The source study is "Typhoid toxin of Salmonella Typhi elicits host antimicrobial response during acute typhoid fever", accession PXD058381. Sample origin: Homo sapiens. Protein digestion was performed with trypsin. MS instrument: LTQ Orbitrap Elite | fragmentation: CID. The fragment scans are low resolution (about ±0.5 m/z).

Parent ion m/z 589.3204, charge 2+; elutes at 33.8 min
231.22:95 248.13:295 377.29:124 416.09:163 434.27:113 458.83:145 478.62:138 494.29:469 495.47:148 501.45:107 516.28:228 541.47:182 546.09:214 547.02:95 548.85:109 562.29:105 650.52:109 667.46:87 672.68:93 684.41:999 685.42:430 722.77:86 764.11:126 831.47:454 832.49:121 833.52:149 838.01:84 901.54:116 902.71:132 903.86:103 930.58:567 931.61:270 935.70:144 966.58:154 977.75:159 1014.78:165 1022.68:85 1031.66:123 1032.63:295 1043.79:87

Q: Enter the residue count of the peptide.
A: Its length is 10 residues.

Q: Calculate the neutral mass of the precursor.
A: In daltons, 1176.626, from (m/z − 1.00728) × 2.

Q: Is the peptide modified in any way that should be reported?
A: No, none to report.

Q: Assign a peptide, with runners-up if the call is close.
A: RNNALDFVTK
Match confidence: almost certain

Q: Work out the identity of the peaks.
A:
231.22	y2-NH3
248.13	y2
494.29	y4
495.47	y4+i
667.46	b6-NH3
684.41	b6
685.42	b6+i
831.47	b7
832.49	b7+i
930.58	b8
931.61	b8+i
1031.66	b9

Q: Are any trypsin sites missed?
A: 1, on the C-terminal side of R1.

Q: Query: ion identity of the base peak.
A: The ion at m/z 684.41 is b6, corresponding to the first 6 residues (RNNALD), charge 1+.

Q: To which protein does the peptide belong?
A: Apolipoprotein B-100 (APOB, P04114), residues 3212 to 3221.